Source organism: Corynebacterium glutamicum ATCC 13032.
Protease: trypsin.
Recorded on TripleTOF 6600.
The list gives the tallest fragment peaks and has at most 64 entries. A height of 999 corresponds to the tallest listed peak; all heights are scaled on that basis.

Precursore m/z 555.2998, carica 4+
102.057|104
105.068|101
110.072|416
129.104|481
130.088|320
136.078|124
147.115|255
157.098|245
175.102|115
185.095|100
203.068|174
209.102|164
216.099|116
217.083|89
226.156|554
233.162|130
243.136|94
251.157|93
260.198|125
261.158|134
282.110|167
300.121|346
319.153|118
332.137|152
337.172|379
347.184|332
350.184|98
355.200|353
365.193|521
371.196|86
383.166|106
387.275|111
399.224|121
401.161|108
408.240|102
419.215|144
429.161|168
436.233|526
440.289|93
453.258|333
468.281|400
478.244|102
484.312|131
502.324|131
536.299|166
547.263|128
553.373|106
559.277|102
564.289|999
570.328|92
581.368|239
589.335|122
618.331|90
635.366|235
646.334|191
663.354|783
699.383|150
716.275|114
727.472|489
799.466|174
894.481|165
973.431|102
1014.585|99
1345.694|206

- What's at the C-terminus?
  The residue is lysine (K).

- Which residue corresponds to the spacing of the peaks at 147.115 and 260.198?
  Subtraction gives 113.083, which matches the residue mass of leucine or isoleucine (L/I) (113.084).

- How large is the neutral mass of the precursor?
  The calculation (m/z − 1.00728) × 4 returns 2217.170 Da.

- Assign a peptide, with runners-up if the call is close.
  NLHAQVLPSDESAEPKEILK
Conf.: 99%
Other contenders: -

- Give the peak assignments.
  564.289 [b5], 663.354 [b6], 226.156 [int(PK)], 436.233 [b4], 365.193 [b3], 727.472 [y6], 129.104 [y1-H2O], 110.072 [imm H], 468.281 [int(PKEI)], 355.200 [int(EPK)], 300.121 [int(PSD)], 347.184 [b3-H2O], 130.088 [y1-NH3], 147.115 [y1], 581.368 [int(PKEIL)], 635.366 [a6], 1345.694 [y12], 646.334 [b6-NH3], 203.068 [int(SD)], 429.161 [int(PSDE)], 282.110 [int(PSD-H2O)], 209.102 [int(HA)], 484.312 [y4-H2O], 502.324 [y4], 547.263 [b5-NH3], 260.198 [y2], 1014.585 [y9], 243.136 [int(EI)], 217.083 [int(ES)]

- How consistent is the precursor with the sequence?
  The theoretical value, m/z 555.2983, yields a relative error of +2.7 ppm.

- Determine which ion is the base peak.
  Ion: b5. m/z: 564.289. Corresponds to the first 5 residues (NLHAQ), charge 1+.